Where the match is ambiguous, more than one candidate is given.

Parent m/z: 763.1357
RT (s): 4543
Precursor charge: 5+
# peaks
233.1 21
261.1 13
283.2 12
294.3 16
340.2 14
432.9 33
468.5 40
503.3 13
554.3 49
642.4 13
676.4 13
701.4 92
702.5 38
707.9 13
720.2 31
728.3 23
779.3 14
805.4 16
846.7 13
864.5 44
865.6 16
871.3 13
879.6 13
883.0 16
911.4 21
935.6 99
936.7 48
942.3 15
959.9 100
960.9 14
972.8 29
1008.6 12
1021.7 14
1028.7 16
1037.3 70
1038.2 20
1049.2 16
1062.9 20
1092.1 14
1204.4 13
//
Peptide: unidentified
Measured neutral mass: 3810.642 Da

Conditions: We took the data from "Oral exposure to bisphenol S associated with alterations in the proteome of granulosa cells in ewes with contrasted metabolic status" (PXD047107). The sample was obtained from Ovis aries. Granulosa cells lysed in SDS buffer; 50 µg protein run on SDS-PAGE, cut into 4 strips, in-gel reduced, alkylated, trypsin digested, C18 cleaned; nanoLC (C18, 90 min gradient) on LTQ Orbitrap Velos Pro, positive DDA top-20 CID. Proteins were proteolysed with trypsin. Spectra were acquired on LTQ Orbitrap Velos. Fragment m/z values are accurate only to about 0.5.